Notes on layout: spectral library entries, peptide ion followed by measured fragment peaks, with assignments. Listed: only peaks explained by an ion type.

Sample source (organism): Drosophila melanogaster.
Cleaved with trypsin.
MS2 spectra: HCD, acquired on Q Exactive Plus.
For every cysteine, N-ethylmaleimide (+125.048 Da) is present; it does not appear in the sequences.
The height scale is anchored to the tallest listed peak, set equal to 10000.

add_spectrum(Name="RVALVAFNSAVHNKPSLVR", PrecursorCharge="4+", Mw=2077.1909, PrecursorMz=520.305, data={143.118: (503, "VA-28 internal"), 159.077: (330, "SA internal"), 171.113: (574, "VA internal"), 175.119: (2015, "y1"), 191.118: (948, "AF-28 internal"), 201.123: (524, "SL internal"), 202.083: (889, "NS internal"), 219.113: (434, "AF internal"), 237.135: (343, "VH internal"), 252.110: (564, "HN internal"), 258.145: (359, "SAV internal"), 262.119: (1166, "FN internal"), 273.120: (580, "NSA internal"), 286.182: (1412, "y5(2+)"), 305.705: (457, "b6(2+)"), 317.523: (345, "y8(3+)"), 327.215: (1211, "b3"), 380.205: (731, "HNK internal"), 403.236: (415, "y11(3+)"), 412.304: (1318, "a4"), 440.298: (8501, "b4"), 467.267: (377, "y8-17(2+)"), 471.269: (362, "b9-17(2+)"), 475.780: (2886, "y8(2+)"), 490.269: (742, "y13(3+)"), 511.371: (1592, "a5"), 513.949: (495, "y14(3+)"), 516.050: (390, "parent-17(4+)"), 516.301: (498, "parent-17(4+) M+1"), 525.314: (1439, "y9(2+)"), 539.367: (7935, "b5"), 560.834: (2120, "y10(2+)"), 571.356: (3865, "y5"), 582.409: (1915, "a6"), 595.343: (400, "y11-18(2+)"), 604.349: (4734, "y11(2+)"), 610.404: (10000, "b6"), 652.364: (726, "y12-18(2+)"), 652.859: (2166, "y12-17(2+)"), 661.371: (8779, "y12(2+)"), 699.451: (1724, "y6"), 725.900: (389, "y13-18(2+)"), 726.392: (1819, "y13-17(2+)"), 729.476: (474, "a7"), 734.905: (4507, "y13(2+)"), 757.473: (1758, "b7"), 761.912: (1960, "y14-17(2+)"), 770.422: (3804, "y14(2+)"), 813.493: (2786, "y7"), 871.516: (598, "b8"), 950.554: (2128, "y8"), 1049.621: (656, "y9")})
Match probability: 0.99

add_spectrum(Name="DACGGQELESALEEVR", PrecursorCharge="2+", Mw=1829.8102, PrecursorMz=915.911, data={159.077: (1120, "a2"), 175.119: (3291, "y1"), 186.087: (407, "GQ internal"), 187.072: (1074, "b2"), 215.139: (373, "EL-28 internal"), 243.109: (618, "GGQ internal"), 243.134: (500, "EL internal"), 258.091: (344, "CG-28 internal"), 258.109: (822, "QE internal"), 274.187: (2378, "y2"), 286.085: (792, "CG internal"), 300.101: (318, "AC internal"), 343.107: (892, "CGG internal"), 371.192: (357, "QEL internal"), 372.151: (648, "GGQE internal"), 387.133: (770, "a3"), 403.230: (2744, "y3"), 415.129: (1763, "b3"), 428.214: (346, "GQEL internal"), 454.139: (345, "b4-18"), 471.166: (2123, "CGGQ internal"), 472.149: (390, "b4"), 511.162: (434, "b5-18"), 529.172: (1063, "b5"), 532.273: (3694, "y4"), 642.828: (517, "y11-18(2+)"), 643.328: (590, "y11-18(2+) M+1"), 645.357: (3320, "y5"), 657.230: (1270, "b6"), 716.396: (2664, "y6"), 768.265: (723, "b7-18"), 769.251: (588, "b7-17"), 785.417: (393, "y7-18"), 786.273: (2104, "b7"), 803.426: (8857, "y7"), 813.876: (339, "y14-18(2+)"), 814.372: (687, "y14-17(2+)"), 822.880: (750, "y14(2+)"), 899.356: (809, "b8"), 906.906: (346, "parent-18(2+)"), 932.469: (10000, "y8"), 1010.392: (385, "b9-18"), 1028.399: (558, "b9"), 1045.553: (8477, "y9"), 1156.587: (1121, "y10-18"), 1174.596: (7158, "y10"), 1285.625: (692, "y11-17"), 1302.656: (1930, "y11"), 1342.653: (495, "y12-17"), 1359.676: (2419, "y12"), 1399.673: (645, "y13-17"), 1416.698: (4841, "y13"), 1644.753: (509, "y14")})
Match probability: 0.99